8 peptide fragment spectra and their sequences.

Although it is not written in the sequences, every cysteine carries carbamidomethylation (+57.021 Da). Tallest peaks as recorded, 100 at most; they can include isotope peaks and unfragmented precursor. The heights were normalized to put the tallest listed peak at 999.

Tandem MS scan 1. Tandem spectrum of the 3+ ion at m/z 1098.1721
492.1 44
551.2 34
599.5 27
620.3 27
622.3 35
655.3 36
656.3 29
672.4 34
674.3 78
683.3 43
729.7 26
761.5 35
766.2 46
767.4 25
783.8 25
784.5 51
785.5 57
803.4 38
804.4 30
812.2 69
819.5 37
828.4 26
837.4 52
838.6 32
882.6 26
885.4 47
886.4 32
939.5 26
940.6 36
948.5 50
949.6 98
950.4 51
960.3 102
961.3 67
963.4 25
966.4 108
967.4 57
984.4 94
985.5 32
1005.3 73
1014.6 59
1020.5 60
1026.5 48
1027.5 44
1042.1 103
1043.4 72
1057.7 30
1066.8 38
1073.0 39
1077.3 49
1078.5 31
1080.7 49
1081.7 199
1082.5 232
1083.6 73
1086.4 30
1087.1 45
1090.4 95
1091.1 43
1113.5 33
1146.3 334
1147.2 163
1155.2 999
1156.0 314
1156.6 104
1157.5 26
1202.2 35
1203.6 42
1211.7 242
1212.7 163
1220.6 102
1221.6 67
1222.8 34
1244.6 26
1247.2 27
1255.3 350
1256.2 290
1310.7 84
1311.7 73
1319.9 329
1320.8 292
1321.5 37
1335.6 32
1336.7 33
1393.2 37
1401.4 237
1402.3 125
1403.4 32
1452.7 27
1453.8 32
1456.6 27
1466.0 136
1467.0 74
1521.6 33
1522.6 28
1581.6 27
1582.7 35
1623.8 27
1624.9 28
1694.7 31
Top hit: FSQEYESIEPGQQFTWDQSNYEINKPK, confident, 99%
Backbone bonds with an ion: 14 of 26
Fragment matches: 492.1: b4; 599.5: y5; 655.3: b5; 885.4: y14++; 949.6: y15++; 966.4: b8-H2O; 984.4: b8; 985.5: b8 isotope; 1042.1: y17++; 1081.7: y18-H2O++; 1090.4: y18++; 1113.5: b9; 1146.3: y19-H2O++; 1155.2: y19++; 1211.7: y20++; 1220.6: y10; 1221.6: y10 isotope; 1255.3: y21++; 1310.7: y22-H2O++; 1319.9: y22++; 1335.6: y11; 1336.7: y11 isotope; 1401.4: y23++; 1466.0: y24++; 1521.6: y12; 1522.6: y12 isotope

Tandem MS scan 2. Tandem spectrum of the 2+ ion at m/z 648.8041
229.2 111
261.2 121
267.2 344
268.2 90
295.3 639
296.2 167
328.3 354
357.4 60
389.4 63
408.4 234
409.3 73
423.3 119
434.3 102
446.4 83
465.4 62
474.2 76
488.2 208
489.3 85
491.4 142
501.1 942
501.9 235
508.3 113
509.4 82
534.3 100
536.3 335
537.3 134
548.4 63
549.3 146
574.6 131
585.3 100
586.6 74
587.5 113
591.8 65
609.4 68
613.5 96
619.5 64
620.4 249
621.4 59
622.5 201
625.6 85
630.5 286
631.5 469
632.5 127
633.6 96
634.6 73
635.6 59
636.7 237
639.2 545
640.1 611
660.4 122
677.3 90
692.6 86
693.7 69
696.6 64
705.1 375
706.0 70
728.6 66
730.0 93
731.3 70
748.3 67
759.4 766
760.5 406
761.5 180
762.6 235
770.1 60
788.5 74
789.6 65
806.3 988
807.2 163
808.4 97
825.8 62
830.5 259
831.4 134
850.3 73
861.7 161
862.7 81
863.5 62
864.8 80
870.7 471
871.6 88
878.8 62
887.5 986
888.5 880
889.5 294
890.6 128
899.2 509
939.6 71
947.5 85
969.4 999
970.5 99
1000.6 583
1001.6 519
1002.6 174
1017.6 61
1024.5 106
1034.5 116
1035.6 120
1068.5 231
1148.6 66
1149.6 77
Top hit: NNVYWADWTK, confident, 99%
Backbone bonds with an ion: 7 of 9; Taxon: Magallana gigas
Fragment matches: 229.2: b2; 328.3: b3; 434.3: y3; 474.2: b4-NH3; 491.4: b4; 549.3: y4; 591.8: y9++; 620.4: y5; 621.4: y5 isotope; 640.1: precursor-H2O++; 660.4: b5-NH3; 677.3: b5; 731.3: b6-NH3; 748.3: b6; 788.5: y6-H2O; 806.3: y6; 807.2: y6 isotope; 969.4: y7; 970.5: y7 isotope; 1068.5: y8

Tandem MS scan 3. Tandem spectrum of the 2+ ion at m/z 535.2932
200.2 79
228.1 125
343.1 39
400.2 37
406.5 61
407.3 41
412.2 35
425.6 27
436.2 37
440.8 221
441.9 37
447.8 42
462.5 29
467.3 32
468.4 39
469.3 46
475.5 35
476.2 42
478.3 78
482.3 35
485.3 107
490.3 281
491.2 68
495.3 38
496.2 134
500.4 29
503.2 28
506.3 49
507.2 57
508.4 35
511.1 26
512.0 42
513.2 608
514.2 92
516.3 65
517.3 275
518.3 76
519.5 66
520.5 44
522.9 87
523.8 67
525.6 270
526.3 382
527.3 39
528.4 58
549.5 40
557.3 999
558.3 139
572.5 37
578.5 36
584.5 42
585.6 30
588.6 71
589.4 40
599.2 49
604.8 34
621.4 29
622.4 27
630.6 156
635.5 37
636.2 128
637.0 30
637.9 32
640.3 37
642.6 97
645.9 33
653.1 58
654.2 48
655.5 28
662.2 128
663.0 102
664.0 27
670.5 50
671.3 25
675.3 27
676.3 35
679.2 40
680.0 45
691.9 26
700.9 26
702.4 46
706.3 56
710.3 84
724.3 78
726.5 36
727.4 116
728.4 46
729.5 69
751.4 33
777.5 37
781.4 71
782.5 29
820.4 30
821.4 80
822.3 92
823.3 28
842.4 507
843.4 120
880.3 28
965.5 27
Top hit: NLDGIPWVR, confident, 98%
Backbone bonds with an ion: 3 of 8; Taxon: Magallana gigas
Fragment matches: 228.1: b2; 343.1: b3; 485.3: a5; 495.3: b5-H2O; 496.2: b5-NH3; 513.2: b5; 514.2: b5 isotope; 526.3: precursor-H2O++; 557.3: y4; 558.3: y4 isotope; 710.3: y6-NH3; 727.4: y6; 728.4: y6 isotope; 842.4: y7; 843.4: y7 isotope

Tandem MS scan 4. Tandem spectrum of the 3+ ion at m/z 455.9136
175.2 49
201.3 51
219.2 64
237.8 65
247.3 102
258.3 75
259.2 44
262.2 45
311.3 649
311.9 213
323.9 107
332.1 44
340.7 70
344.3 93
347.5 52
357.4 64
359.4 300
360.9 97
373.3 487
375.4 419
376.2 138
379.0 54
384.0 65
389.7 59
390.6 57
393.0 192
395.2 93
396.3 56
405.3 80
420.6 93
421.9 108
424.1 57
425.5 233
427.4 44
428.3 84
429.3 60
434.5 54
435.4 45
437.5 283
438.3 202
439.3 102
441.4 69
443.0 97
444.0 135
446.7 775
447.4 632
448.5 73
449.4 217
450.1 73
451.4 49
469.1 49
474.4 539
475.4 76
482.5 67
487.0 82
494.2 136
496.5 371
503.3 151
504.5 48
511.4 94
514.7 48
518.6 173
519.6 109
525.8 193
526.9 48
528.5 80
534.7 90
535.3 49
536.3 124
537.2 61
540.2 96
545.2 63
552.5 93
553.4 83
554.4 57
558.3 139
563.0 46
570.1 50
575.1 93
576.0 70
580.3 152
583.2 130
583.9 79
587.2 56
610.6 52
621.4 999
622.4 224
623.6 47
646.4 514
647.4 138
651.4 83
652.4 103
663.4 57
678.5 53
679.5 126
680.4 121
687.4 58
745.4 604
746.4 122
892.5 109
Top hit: SLKSDDVFVLDK, confident, 99%
Backbone bonds with an ion: 6 of 11
Fragment matches: 201.3: b2; 262.2: y2; 311.3: b3-H2O or y5++; 323.9: b6++; 360.9: y6++; 373.3: b7++; 375.4: y3; 376.2: y3 isotope; 446.7: b8++; 474.4: y4; 475.4: y4 isotope; 496.5: b9++; 503.3: a5; 621.4: y5; 622.4: y5 isotope; 646.4: b6; 647.4: b6 isotope; 745.4: b7; 746.4: b7 isotope; 892.5: b8

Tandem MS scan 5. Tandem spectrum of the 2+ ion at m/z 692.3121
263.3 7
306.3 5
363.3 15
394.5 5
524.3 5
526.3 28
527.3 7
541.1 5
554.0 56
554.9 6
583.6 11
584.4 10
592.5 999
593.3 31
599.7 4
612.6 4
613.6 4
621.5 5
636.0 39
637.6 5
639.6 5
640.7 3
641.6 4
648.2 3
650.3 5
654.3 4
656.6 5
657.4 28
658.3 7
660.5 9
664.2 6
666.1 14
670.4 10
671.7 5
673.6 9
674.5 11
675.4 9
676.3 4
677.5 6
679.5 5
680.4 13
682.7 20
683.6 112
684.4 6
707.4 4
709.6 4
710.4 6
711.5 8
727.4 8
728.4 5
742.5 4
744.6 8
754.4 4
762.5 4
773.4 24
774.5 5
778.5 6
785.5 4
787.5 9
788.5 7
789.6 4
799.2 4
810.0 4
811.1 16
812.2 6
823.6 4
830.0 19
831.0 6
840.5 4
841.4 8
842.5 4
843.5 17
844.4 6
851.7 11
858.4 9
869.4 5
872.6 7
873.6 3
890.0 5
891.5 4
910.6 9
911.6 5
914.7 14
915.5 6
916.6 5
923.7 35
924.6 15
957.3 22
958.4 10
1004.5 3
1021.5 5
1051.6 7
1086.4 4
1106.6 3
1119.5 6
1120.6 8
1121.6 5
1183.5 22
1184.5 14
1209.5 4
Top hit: LSPENWMYGMR, confident, 99%
Backbone bonds with an ion: 5 of 10
Fragment matches: 526.3: y4; 527.3: y4 isotope; 592.5: y9++; 636.0: y10++; 657.4: y5; 658.3: y5 isotope; 683.6: precursor-H2O++; 957.3: y7; 958.4: y7 isotope; 1183.5: y9; 1184.5: y9 isotope

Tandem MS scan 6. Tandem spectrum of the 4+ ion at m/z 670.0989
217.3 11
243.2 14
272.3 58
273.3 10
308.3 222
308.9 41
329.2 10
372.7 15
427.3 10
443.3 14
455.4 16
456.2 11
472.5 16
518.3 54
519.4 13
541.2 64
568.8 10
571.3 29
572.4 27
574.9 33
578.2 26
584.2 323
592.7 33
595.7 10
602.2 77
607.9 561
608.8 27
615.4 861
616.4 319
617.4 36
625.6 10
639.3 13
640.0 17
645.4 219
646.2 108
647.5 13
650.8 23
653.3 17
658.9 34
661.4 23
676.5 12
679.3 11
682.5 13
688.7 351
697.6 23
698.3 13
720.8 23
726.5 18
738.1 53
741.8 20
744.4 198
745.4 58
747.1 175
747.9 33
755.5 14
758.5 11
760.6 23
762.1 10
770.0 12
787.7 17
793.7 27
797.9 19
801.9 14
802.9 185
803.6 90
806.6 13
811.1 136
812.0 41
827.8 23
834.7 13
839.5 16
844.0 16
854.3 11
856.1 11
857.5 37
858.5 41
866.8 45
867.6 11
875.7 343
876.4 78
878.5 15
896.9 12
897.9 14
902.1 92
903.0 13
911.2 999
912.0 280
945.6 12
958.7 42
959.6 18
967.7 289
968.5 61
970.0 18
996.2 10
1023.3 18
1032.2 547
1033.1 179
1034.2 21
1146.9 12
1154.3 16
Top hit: EAYHSNQILHSLVQEALEPFVPR, confident, 99%
Backbone bonds with an ion: 8 of 22
Fragment matches: 272.3: y2; 308.3: y5++; 518.3: y4; 519.4: y4 isotope; 584.2: b15+++; 607.9: b16+++; 615.4: y5; 616.4: y5 isotope; 645.4: b17+++; 688.7: b18+++ or b12-H2O++; 744.4: y6; 745.4: y6 isotope; 747.1: b13++; 811.1: b14++; 857.5: y7; 875.7: b15++; 902.1: b16-H2O++; 911.2: b16++; 967.7: b17++; 1032.2: b18++

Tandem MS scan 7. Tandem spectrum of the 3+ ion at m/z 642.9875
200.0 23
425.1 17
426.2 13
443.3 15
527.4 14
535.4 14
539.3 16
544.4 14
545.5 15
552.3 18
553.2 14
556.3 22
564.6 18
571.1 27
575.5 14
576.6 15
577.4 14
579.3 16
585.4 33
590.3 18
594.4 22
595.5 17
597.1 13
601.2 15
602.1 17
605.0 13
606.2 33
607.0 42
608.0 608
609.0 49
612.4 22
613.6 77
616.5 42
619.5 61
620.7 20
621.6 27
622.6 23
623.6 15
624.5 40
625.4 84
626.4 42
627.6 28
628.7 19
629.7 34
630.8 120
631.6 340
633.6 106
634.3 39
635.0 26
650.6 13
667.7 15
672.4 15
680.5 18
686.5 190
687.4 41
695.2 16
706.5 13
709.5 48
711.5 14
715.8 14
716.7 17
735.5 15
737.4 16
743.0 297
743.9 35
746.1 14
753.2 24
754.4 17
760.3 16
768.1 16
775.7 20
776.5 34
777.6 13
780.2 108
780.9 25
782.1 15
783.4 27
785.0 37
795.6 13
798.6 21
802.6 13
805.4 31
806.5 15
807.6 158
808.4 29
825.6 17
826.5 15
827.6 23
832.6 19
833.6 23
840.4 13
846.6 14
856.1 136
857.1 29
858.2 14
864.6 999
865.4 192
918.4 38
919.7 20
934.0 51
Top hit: AQNELCAATQSLSQHLR, confident, 99%
Backbone bonds with an ion: 3 of 16
Fragment matches: 200.0: b2; 556.3: b5; 686.5: y12++; 743.0: y13++ or b14-H2O++; 807.6: y14++; 864.6: y15++

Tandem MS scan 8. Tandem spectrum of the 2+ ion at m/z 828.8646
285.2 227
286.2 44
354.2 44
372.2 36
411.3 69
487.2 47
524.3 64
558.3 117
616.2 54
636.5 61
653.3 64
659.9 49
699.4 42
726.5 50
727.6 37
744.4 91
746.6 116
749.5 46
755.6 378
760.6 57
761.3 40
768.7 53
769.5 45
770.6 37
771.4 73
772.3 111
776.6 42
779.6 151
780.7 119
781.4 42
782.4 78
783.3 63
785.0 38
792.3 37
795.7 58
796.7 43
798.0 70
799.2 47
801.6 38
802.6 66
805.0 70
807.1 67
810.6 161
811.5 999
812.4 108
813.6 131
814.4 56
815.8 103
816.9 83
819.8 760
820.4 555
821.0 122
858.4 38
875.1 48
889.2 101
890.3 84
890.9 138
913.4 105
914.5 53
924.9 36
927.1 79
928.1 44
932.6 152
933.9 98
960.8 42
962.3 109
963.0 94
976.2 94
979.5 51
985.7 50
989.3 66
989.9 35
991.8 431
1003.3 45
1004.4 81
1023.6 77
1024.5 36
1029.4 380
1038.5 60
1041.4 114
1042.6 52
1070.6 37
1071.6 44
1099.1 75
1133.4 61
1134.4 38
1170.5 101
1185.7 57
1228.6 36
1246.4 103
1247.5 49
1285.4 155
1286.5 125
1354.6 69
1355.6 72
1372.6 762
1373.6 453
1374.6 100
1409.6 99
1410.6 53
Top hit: FHSDEQMEELYTK, confident, 99%
Backbone bonds with an ion: 10 of 12
Fragment matches: 285.2: b2; 354.2: b3-H2O; 372.2: b3; 411.3: y3; 487.2: b4; 524.3: y4; 616.2: b5; 653.3: y5; 744.4: b6; 755.6: y12++ or b12++; 782.4: y6; 819.8: precursor-H2O++; 858.4: b7-NH3; 913.4: y7; 914.5: y7 isotope; 1004.4: b8; 1041.4: y8; 1042.6: y8 isotope; 1133.4: b9; 1134.4: b9 isotope; 1170.5: y9; 1228.6: b10-H2O; 1246.4: b10; 1247.5: b10 isotope; 1285.4: y10; 1286.5: y10 isotope; 1354.6: y11-H2O; 1372.6: y11; 1373.6: y11 isotope; 1409.6: b11; 1410.6: b11 isotope

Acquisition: Sample origin: Magallana gigas. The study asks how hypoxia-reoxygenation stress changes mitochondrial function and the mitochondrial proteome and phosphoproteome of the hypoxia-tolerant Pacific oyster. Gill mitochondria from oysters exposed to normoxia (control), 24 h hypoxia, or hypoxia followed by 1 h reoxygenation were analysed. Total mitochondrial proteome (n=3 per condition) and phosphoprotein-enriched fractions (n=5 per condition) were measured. Proteins were proteolysed with trypsin. Low-resolution MS/MS; allow 0.5 m/z on fragment masses.